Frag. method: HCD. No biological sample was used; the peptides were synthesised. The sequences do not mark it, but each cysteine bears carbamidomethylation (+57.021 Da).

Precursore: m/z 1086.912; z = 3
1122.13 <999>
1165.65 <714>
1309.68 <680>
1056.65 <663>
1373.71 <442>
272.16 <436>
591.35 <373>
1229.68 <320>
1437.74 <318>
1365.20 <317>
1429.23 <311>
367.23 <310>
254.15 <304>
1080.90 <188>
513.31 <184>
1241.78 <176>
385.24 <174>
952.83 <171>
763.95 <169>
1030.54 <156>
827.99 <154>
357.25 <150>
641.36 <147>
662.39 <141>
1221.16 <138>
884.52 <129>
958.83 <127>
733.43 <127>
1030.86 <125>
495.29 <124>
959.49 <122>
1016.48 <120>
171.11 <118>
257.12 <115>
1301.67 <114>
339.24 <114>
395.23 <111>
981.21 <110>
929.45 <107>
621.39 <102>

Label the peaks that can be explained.
395.23 y3 +FTK; 591.35 y5 +PV; 662.39 y6 +A; 733.43 y7 +A; 1056.65 y10 +PII; 1241.78 y12 +GK; 621.39 y12 2+; 763.95 y15 2+ +GLD; 827.99 y16 2+ +Q; 884.52 y17 2+ +L; 1122.13 y21 2+; 1165.65 y22 2+ +S; 1229.68 y23 2+ +Q; 1309.68 y24 2+ +C; 1373.71 y25 2+ +Q; 1437.74 y26 2+ +Q; 171.11 b2 +VA; 272.16 b3 +T; 385.24 b4 +I; 513.31 b5 +Q; 641.36 b6 +Q; 929.45 b8 +CQ; 1016.48 b9 +S; 1221.16 y23-NH3 2+; 1365.20 y25-NH3 2+; 1429.23 y26-NH3 2+; 254.15 b3-H2O; 367.23 b4-H2O; 495.29 b5-H2O; 357.25 a4; 1080.90 precursor-H2O 3+; 257.12 int. QQ; 339.24 int. KPI

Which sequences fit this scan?
1. VATIQQCQSPTNYLQGLDGKPIIAAPVFTK - 99%

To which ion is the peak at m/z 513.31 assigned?
What appears at m/z 513.31 is b5, namely the first 5 residues (VATIQ), charge 1+.

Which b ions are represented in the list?
b2, b3, b4, b5, b6, b8 and b9.

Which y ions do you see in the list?
y3, y5, y6, y7, y10, y12, y15, y16, y17, y21, y22, y23, y24, y25 and y26.